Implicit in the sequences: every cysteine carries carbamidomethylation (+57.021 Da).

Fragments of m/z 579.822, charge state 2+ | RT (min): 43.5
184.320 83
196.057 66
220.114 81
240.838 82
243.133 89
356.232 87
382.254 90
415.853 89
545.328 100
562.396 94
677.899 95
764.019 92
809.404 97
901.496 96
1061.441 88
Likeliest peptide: SGLENIADVLK (toss-up)
Measured neutral mass: 1157.629 Da
Fragment ions:
- y(5), 545.33
- y(8), 901.50

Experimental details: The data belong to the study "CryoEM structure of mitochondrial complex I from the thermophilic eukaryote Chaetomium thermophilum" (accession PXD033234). Source organism: Thermochaetoides thermophila. Recorded for this sample: material: purified mitochondrial complex I. The peptides come from proteins digested with trypsin. Recorded with HCD fragmentation (instrument: Orbitrap Fusion Lumos).